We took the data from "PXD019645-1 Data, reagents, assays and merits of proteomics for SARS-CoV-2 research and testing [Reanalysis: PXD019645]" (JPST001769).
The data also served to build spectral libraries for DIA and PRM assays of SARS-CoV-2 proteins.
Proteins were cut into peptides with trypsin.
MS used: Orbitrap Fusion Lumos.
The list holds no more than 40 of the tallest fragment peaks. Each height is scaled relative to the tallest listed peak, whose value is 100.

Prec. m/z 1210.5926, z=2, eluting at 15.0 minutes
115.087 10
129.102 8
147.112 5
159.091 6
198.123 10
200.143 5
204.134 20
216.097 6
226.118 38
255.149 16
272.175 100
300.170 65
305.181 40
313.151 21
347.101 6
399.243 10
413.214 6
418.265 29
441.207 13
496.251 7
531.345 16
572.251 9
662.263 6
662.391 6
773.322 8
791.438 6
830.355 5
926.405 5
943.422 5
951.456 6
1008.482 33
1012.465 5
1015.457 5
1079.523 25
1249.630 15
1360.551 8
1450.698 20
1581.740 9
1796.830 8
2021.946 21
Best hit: WIVPQSGAMSNGLAGC(+57.02)EMLLTGK
Estimated confidence: 99%
Modified residues: carbamidomethylation on C16 | Calculated monoisotopic mass: 2419.1698 Da | Error: +0.3 ppm | Share of listed intensity explained: 86% | Cleavages seen: 16 of 22 | Neutral mass: 2419.171 Da | Order not shown by the fragments: W1-I2, P4-Q5, S6-A8, S10-N11, G12-L13
Peaks accounted for:
129.102: y1-H2O
147.112: y1
159.091: immonium W
198.123: internal PQ-CO
204.134: y2
216.097: internal QS
226.118: internal PQ
272.175: a2
300.170: b2
305.181: y3
313.151: internal PQS
347.101: internal GC(+57.02)E
399.243: b3
418.265: y4
441.207: internal PQSGA
531.345: y5
572.251: internal PQSGAM
662.391: y6
791.438: y7
951.456: y8
1008.482: y9
1079.523: y10
1249.630: y12
1450.698: y14
1581.740: y15
1796.830: y18
2021.946: y20